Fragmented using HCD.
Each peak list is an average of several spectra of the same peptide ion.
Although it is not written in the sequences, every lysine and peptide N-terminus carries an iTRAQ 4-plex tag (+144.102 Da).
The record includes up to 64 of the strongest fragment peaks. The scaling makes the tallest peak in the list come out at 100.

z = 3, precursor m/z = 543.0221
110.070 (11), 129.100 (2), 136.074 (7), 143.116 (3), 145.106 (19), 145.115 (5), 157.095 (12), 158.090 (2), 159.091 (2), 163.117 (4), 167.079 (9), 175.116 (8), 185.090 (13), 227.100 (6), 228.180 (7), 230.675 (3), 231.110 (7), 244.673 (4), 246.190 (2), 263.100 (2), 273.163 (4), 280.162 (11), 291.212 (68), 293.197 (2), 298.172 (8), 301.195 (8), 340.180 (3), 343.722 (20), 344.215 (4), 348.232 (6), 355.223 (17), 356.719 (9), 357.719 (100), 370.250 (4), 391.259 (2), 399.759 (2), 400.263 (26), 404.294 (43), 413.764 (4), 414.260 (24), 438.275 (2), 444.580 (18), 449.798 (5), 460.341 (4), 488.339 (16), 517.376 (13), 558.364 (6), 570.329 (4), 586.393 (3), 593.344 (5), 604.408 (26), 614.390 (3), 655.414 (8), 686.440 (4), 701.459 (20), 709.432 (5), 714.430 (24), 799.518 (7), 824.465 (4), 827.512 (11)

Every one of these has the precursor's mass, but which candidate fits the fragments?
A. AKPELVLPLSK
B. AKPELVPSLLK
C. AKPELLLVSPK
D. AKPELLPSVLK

B, i.e. AKPELVPSLLK. Count of matched b and y ions: 9 for A, 12 for B, 8 for C and 9 for D.

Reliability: 99%
Peak identities: 291.212 = y1, 404.294 = y2, 517.376 = y3, 604.408 = y4, 701.459 = y5, 488.339 = b2, 244.673 = b2^2, 293.197 = b3^2, 714.430 = b4, 357.719 = b4^2, 827.512 = b5, 414.260 = b5^2, 586.393 = y4-H2O, 460.341 = a2, 686.440 = a4, 799.518 = a5, 157.095 = internal PS-CO, 167.079 = internal PS-H2O, 185.090 = internal PS, 227.100 = internal PE, 280.162 = internal PSL-H2O, 298.172 = internal PSL, 340.180 = internal PEL, 370.250 = internal KP, 145.106 = cleaved tag